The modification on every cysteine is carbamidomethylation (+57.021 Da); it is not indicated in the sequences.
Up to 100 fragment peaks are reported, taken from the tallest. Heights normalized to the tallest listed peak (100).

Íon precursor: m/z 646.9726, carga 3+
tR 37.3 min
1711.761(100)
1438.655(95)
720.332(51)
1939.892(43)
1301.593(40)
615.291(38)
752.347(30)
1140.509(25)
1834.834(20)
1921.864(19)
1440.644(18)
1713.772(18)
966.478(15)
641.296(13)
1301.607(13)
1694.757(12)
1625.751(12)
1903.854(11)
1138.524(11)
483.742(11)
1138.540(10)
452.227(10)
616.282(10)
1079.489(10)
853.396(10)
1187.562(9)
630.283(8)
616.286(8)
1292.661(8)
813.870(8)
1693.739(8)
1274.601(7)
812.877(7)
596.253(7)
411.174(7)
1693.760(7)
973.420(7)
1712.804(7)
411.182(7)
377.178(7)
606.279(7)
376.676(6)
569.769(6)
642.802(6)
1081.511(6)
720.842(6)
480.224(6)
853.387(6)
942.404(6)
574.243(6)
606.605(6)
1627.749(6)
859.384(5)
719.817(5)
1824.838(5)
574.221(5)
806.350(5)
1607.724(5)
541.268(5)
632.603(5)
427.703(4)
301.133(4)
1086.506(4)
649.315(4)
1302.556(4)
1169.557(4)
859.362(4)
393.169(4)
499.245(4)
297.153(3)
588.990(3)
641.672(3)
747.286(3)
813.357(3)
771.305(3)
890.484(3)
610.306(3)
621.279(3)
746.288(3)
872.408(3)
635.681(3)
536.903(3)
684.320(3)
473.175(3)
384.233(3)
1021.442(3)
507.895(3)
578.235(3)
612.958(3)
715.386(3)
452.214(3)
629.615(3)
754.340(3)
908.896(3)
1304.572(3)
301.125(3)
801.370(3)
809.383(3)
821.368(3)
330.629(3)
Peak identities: y3 at 452.23 | y4 at 615.29 | y5 at 752.35 | y5^2 at 376.68 | y6 at 853.40 | y7 at 966.48 | y7^2 at 483.74 | y8 at 1081.51 | y9 at 1138.52 | y9^2 at 569.77 | y10 at 1301.59 | y11 at 1438.66 | y12^2 at 812.88 | y13 at 1711.76 | y14 at 1824.84 | b6 at 801.37 | b8 at 973.42 | b9 at 1086.51 | b10 at 1187.56 | y12-NH3 at 1607.72 | y13-H2O at 1693.76 | y13-NH3 at 1694.76 | b3-H2O at 297.15 | b5-NH3 at 621.28 | b10-H2O at 1169.56 | precursor-NH3^3 at 641.30 | int SWH-H2O at 393.17 | int SWH at 411.18 | int HYGD at 473.18 | int SWHY at 574.24 | int HYYN at 578.24
Best candidate: NISWHYGDLTHYYNR - 0.99
PTMs: none
Formula: C89H119N25O25
Theoretical neutral mass: 1937.8809 Da
Intensity explained: 48%
Cleavages seen: 12 of 14
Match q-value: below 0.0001
From protein: T9SS C-terminal target domain-containing protein (D1632_11065, A0A3M7LF51)
Taxon: Chryseobacterium nematophagum

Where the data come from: Biological source: Chryseobacterium nematophagum. Sample details: material: culture supernatant (secreted proteins); genotype: wild type; time: overnight culture; extract: TCA precipitation. The sample was digested using trypsin. Instrument for these spectra: timsTOF HT.